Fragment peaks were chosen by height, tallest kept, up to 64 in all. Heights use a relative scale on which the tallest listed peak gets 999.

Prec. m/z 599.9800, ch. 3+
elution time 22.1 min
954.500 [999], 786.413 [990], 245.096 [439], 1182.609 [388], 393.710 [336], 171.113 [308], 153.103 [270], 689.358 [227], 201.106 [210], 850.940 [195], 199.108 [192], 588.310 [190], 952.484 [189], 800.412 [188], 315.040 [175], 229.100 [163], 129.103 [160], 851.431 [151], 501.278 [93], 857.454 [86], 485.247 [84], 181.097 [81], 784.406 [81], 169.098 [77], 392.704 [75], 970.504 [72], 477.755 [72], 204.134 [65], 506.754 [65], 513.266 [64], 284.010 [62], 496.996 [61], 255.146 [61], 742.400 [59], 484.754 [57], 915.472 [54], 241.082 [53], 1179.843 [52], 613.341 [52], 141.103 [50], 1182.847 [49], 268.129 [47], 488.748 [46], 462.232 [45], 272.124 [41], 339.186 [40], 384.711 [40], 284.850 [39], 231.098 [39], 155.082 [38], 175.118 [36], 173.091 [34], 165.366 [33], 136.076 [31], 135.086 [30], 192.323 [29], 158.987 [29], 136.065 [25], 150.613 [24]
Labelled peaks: 954.500 y9 | 786.413 y7 | 393.710 y7²⁺ | 171.113 a2 | 689.358 y6 | 201.106 internal-PM-CO | 850.940 y16²⁺ | 199.108 b2 | 588.310 y5 | 800.412 y15²⁺ | 229.100 internal-PM | 501.278 y4 | 857.454 y8 | 181.097 b2-H2O | 169.098 internal-PA | 477.755 y9²⁺ | 255.146 y2-NH3 | 141.103 internal-PA-CO | 268.129 b3-H2O | 462.232 b9-H2O²⁺ | 175.118 y1
Rank 1: PTSTTKPMPAPTSQTPR (very high)
Formula: C76H128N22O26S
Calculated mass: 1796.9091 Da
Intensity explained: 58%
Backbone bonds with an ion: 9 of 16
Source protein: Ly6/PLAUR domain-containing protein 3 (LYPD3, O95274)
Residues: 265-281
Measured neutral mass: 1796.918 Da
Order not shown by the fragments: S3-M8, Q14-P16

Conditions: The sample under study is from Homo sapiens. Proteins were digested with trypsin. The fragmentation method was HCD.